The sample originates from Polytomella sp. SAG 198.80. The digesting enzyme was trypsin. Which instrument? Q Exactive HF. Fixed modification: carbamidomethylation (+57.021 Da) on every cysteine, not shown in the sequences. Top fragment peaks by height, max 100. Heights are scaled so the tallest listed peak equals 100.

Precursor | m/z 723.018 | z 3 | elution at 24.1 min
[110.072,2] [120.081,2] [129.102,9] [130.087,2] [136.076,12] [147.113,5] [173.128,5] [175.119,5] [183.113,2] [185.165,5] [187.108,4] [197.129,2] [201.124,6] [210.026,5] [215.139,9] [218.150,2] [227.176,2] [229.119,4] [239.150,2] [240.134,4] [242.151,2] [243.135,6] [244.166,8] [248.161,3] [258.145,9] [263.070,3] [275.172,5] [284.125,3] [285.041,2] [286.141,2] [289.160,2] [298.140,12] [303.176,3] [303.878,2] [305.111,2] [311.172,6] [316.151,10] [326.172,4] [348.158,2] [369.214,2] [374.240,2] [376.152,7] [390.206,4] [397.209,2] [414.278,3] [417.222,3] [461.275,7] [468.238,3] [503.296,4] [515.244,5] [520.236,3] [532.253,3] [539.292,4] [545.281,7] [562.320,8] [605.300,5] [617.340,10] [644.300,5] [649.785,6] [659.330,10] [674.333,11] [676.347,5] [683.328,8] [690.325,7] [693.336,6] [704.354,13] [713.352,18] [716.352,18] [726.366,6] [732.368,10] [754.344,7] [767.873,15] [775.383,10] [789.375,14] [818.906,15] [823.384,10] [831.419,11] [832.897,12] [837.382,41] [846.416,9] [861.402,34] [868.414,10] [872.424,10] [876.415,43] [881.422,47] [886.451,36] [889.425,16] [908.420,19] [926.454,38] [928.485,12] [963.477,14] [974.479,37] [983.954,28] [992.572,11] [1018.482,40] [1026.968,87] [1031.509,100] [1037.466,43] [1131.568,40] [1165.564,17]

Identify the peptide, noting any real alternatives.
1. ELYPDLAAEKEAYEQNQR (0.99)

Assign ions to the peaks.
y1 +R (175.12) | y2 +Q (303.18) | y3 +N (417.22) | y4 +Q (545.28) | y5 +E (674.33) | y6 +Y (837.38) | y7 +A (908.42) | y8 +E (1037.47) | y9 +K (1165.56) | y11^2 +AE (683.33) | y13^2 +LA (775.38) | y14^2 +D (832.90) | y15^2 +P (881.42) | b2 +EL (243.14) | y15-18^2 (872.42) | b6-18 (713.35) | a2 (215.14) | internal PDL (326.17) | internal YPD (376.15) | internal PDLA (397.21) | Y immonium (136.08)

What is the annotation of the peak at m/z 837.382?
The peak at m/z 837.382 belongs to y6, i.e. the last 6 residues (YEQNQR), charge 1+.